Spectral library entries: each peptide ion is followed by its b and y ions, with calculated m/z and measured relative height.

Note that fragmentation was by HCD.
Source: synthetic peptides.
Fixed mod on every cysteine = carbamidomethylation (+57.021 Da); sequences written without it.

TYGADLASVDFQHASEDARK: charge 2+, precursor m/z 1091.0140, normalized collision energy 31
265.118 18 (b2)
374.251 100 (y3)
508.204 19 (b5)
692.325 18 (b7)
705.353 26 (y6)
776.390 60 (y7)
837.416 74 (y15²⁺)
894.929 19 (y16²⁺)
913.449 65 (y8)
958.958 69 (y18²⁺)
1041.507 27 (y9)
1188.576 69 (y10)
1303.603 80 (y11)
1402.671 17 (y12)
1489.703 51 (y13)
1560.740 27 (y14)

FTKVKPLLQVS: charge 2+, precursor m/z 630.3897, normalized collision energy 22
106.050 1 (y1)
205.118 8 (y2)
249.123 9 (b2)
333.177 5 (y3)
377.218 5 (b3)
446.261 1 (y4)
464.305 1 (b8²⁺)
476.287 10 (b4)
506.332 15 (y9²⁺)
528.334 41 (b9²⁺)
556.856 5 (y10²⁺)
577.868 100 (b10²⁺)
604.382 6 (b5)
656.398 8 (y6)
701.434 1 (b6)
784.493 4 (y7)
814.519 2 (b7)
883.561 5 (y8)
927.603 5 (b8)
1011.656 3 (y9)
1055.661 5 (b9)
1112.704 1 (y10)

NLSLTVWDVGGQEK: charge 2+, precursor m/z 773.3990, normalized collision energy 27
147.113 4 (y1)
228.134 55 (b2)
276.155 3 (y2)
315.166 15 (b3)
404.214 1 (y3)
428.250 3 (b4)
461.235 7 (y4)
518.257 26 (y5)
529.298 8 (b5)
617.325 22 (y6)
628.366 4 (b6)
732.352 32 (y7)
918.432 100 (y8)
1017.500 43 (y9)
1118.548 75 (y10)
1231.632 30 (y11)
1318.664 69 (y12)

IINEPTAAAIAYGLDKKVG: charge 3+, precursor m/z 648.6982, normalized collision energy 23
175.108 1 (y2)
227.175 23 (b2)
303.203 1 (y3)
341.218 7 (b3)
431.298 2 (y4)
440.250 1 (y8²⁺)
470.261 8 (b4)
567.830 1 (y11²⁺)
603.348 1 (y12²⁺)
638.867 1 (y13²⁺)
689.390 3 (y14²⁺)
716.430 2 (y7)
737.917 65 (y15²⁺)
802.438 14 (y16²⁺)
859.460 100 (y17²⁺)
879.493 3 (y8)
881.473 1 (b9)
916.002 10 (y18²⁺)
950.531 2 (y9)
1063.615 1 (y10)
1134.652 1 (y11)
1205.689 1 (y12)
1474.826 1 (y15)

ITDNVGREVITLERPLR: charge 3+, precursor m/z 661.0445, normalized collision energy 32
175.119 100 (y1)
215.139 38 (b2)
271.182 62 (y4²⁺)
385.256 29 (y3)
392.245 6 (y6²⁺)
443.225 11 (b8²⁺)
543.277 12 (b5)
548.846 24 (y9²⁺)
599.825 7 (b11²⁺)
613.367 18 (y10²⁺)
719.928 10 (y12²⁺)
798.939 17 (b14²⁺)
826.484 8 (y14²⁺)
847.465 9 (b15²⁺)
883.997 11 (y15²⁺)
885.442 24 (b8)
904.007 52 (b16²⁺)
934.521 25 (y16²⁺)
984.511 19 (b9)
1097.595 8 (b10)
1440.769 13 (b13)

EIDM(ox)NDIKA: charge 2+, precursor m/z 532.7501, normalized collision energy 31
218.150 98 (y2)
243.134 10 (b2)
331.234 38 (y3)
354.173 5 (y6²⁺)
358.161 3 (b3)
411.687 11 (y7²⁺)
446.261 16 (y4)
468.229 5 (y8²⁺)
505.196 1 (b4)
560.304 37 (y5)
707.339 23 (y6)
734.266 6 (b6)
822.366 100 (y7)
847.350 1 (b7)
935.450 2 (y8)

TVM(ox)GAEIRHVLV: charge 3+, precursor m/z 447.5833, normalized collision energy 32
118.086 41 (y1)
201.123 100 (b2)
231.170 77 (y2)
348.159 16 (b3)
433.266 4 (y7²⁺)
437.726 13 (b8²⁺)
497.296 13 (y9²⁺)
506.256 59 (b9²⁺)
555.790 6 (b10²⁺)
570.813 40 (y10²⁺)
620.348 7 (y11²⁺)
623.399 28 (y5)
736.483 37 (y6)
865.525 48 (y7)
874.445 21 (b8)
936.562 26 (y8)
993.584 62 (y9)
1011.504 27 (b9)

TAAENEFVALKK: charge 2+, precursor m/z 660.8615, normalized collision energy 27
147.113 14 (y1)
173.092 72 (b2)
244.129 31 (b3)
275.208 22 (y2)
373.172 13 (b4)
388.292 11 (y3)
459.329 24 (y4)
474.779 8 (y8²⁺)
487.215 5 (b5)
539.301 12 (y9²⁺)
558.397 12 (y5)
574.819 100 (y10²⁺)
587.809 1 (b11²⁺)
610.338 29 (y11²⁺)
616.257 5 (b6)
705.466 25 (y6)
763.326 3 (b7)
834.508 17 (y7)
862.394 3 (b8)
933.431 5 (b9)
948.551 44 (y8)
1046.515 3 (b10)
1077.594 30 (y9)
1148.631 48 (y10)
1174.610 1 (b11)
1219.668 2 (y11)

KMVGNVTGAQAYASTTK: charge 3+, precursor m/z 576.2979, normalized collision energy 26
147.113 7 (y1)
248.160 4 (y2)
335.674 11 (y6²⁺)
349.208 5 (y3)
359.211 7 (b3)
365.699 10 (b7²⁺)
371.193 3 (y7²⁺)
394.210 4 (b8²⁺)
416.233 3 (b4)
429.729 15 (b9²⁺)
435.222 7 (y8²⁺)
436.240 21 (y4)
493.758 19 (b10²⁺)
499.251 3 (y10²⁺)
507.277 41 (y5)
529.277 17 (b11²⁺)
530.276 13 (b5)
549.775 4 (y11²⁺)
610.808 3 (b12²⁺)
629.344 33 (b6)
670.341 85 (y6)
730.392 21 (b7)
740.367 3 (b15²⁺)
741.378 100 (y7)
787.413 39 (b8)
858.450 36 (b9)
869.436 38 (y8)
940.473 6 (y9)
986.509 17 (b10)
997.495 26 (y10)
1057.546 15 (b11)
1098.543 5 (y11)

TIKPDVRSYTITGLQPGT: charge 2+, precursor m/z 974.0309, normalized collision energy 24
177.087 2 (y2)
215.139 3 (b2)
274.140 55 (y3)
343.234 3 (b3)
402.198 8 (y4)
555.314 6 (b5)
572.304 1 (y6)
581.317 1 (b10²⁺)
654.382 1 (b6)
673.352 4 (y7)
688.383 2 (b12²⁺)
716.893 7 (b13²⁺)
773.435 12 (b14²⁺)
802.918 1 (y15²⁺)
837.465 100 (b15²⁺)
866.965 13 (y16²⁺)
885.991 3 (b16²⁺)
914.502 5 (b17²⁺)
1060.579 1 (b9)
1161.626 2 (b10)
1274.710 7 (b11)
1293.680 1 (y12)
1375.758 4 (b12)
1392.748 5 (y13)
1432.779 2 (b13)
1545.864 11 (b14)
1604.828 13 (y15)
1673.922 28 (b15)

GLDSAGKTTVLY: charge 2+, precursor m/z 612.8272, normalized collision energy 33
171.113 43 (b2)
182.081 100 (y1)
286.140 18 (b3)
295.165 62 (y2)
373.172 8 (b4)
416.214 9 (b9²⁺)
444.209 10 (b5)
501.230 6 (b6)
629.325 14 (b7)
730.373 16 (b8)
781.445 19 (y7)
831.421 44 (b9)
852.483 7 (y8)
930.489 85 (b10)
939.515 9 (y9)
1043.573 21 (b11)
1054.542 11 (y10)

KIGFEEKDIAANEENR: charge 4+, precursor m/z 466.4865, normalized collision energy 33
175.119 82 (y1)
242.186 18 (b2)
289.162 100 (y2)
299.208 8 (b3)
331.149 4 (y5²⁺)
402.186 3 (y7²⁺)
416.732 4 (b7²⁺)
418.204 72 (y3)
446.276 13 (b4)
474.245 45 (b8²⁺)
530.787 37 (b9²⁺)
547.247 47 (y4)
566.306 22 (b10²⁺)
575.319 12 (b5)
601.824 9 (b11²⁺)
658.846 4 (b12²⁺)
661.290 24 (y5)
704.361 11 (b6)
732.327 6 (y6)
832.456 8 (b7)
947.483 9 (b8)